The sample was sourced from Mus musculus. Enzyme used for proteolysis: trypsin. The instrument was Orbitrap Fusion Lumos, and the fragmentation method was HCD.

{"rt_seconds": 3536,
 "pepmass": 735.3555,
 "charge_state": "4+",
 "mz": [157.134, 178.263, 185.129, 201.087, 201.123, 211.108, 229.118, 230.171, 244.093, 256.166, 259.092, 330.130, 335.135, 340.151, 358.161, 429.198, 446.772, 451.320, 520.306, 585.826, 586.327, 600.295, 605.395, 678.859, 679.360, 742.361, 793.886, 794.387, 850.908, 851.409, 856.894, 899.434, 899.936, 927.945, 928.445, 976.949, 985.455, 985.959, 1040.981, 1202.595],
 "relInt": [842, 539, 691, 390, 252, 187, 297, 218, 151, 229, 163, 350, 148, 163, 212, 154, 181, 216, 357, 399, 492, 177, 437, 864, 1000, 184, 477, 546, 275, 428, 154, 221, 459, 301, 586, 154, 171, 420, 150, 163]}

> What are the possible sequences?
ALAEEVEVQDGPNDDGEMFMRPGK[+304.2071] (0.99)

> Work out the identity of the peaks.
| m/z | ion |
|---|---|
| 679.360 | y9++ 13C |
| 678.859 | y9++ |
| 157.134 | a2 |
| 185.129 | b2 |
| 928.445 | y14++ 13C |
| 794.387 | y11++ 13C |
| 586.327 | y7++ 13C |
| 793.886 | y11++ |
| 899.936 | y13++ 13C |
| 605.395 | y3 |
| 851.409 | y12++ 13C |
| 585.826 | y7++ |
| 201.087 | internal AE |
| 520.306 | y6++ |
| 330.130 | internal AEE |
| 927.945 | y14++ |
| 229.118 | internal EV |
| 850.908 | y12++ |
| 201.123 | internal EV-CO |
| 256.166 | b3 |
| 899.434 | y13++ |
| 451.320 | y1 |
| 358.161 | internal EEV |
| 211.108 | internal EV-H2O |
| 742.361 | b7 |
| 446.772 | y5++ |
| 985.455 | y15++ |
| 259.092 | internal EE |
| 340.151 | internal EEV-H2O |
| 976.949 | y15-NH3++ |
| 429.198 | internal AEEV |
| 244.093 | internal QD |
| 1040.981 | y16-NH3++ |

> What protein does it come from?
Cytochrome c1, heme protein, mitochondrial (Cyc1, Q9D0M3), residues 147 to 170.

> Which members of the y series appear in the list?
y1, y3, y5, y6, y7, y9, y11, y12, y13, y14 and y15.

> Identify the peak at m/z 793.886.
Ion: y11++. m/z: 793.886. Corresponds to the last 11 residues (DDGEMFMRPGK), charge 2+.

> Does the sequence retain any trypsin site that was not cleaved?
No missed cleavages.